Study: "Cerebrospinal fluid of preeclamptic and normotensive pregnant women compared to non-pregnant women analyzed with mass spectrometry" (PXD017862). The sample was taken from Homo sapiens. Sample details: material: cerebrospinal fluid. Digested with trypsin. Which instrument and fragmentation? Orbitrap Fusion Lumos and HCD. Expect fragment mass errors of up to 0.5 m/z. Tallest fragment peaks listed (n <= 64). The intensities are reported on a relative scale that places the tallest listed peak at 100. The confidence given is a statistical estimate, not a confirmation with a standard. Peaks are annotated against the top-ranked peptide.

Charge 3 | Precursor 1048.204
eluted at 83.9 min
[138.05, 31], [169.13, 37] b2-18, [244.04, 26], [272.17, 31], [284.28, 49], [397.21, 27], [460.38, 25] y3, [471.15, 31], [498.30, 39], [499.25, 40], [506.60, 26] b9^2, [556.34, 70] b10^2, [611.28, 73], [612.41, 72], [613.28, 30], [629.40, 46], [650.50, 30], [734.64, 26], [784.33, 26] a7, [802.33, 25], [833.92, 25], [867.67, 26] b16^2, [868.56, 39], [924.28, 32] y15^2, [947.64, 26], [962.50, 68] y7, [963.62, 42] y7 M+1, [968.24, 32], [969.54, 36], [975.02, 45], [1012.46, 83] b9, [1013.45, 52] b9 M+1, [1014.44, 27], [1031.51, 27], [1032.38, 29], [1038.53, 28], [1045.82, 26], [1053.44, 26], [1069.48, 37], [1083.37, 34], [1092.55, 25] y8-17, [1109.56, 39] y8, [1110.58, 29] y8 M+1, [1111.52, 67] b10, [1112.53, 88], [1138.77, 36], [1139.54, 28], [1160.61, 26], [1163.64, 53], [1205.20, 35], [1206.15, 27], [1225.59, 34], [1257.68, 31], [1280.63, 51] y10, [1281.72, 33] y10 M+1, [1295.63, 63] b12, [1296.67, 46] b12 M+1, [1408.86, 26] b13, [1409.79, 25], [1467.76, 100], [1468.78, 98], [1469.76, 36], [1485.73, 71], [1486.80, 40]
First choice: SVHPYEVAEVIALPVEQ[Deamidated]GNFPYLQ[Deamidated]WVR
Certainty: weak
Alternative assignments: SVHPYEVAEVIALPVEQGN[Deamidated]FPYLQ[Deamidated]WVR, very weak